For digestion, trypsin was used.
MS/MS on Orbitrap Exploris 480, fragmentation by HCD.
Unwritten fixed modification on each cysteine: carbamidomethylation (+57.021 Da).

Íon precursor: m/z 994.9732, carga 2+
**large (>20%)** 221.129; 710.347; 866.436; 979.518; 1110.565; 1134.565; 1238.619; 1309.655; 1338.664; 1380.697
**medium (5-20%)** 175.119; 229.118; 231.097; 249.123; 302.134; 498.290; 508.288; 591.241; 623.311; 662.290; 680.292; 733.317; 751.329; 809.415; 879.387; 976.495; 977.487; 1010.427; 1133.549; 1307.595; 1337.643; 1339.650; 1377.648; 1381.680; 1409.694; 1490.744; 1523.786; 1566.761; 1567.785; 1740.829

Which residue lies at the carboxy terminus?
Arginine (R)

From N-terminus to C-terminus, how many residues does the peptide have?
19 amino acid residues.

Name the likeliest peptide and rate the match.
TFSSGEAAQMIGVSDGYLR (confidence 0.99)

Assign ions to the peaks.
y(1) (175.119) | a(2) (221.129) | b(2) (249.123) | int. VSD (302.134) | y(4) (508.288) | b(6)-H2O (591.241) | y(5) (623.311) | b(7) (680.292) | y(6) (710.347) | b(8)-H2O (733.317) | b(8) (751.329) | y(7) (809.415) | y(8) (866.436) | b(9) (879.387) | y(9) (979.518) | b(10) (1010.427) | y(10) (1110.565) | y(11) (1238.619) | y(12) (1309.655) | y(13) (1380.697) | y(15) (1566.761) | y(17) (1740.829)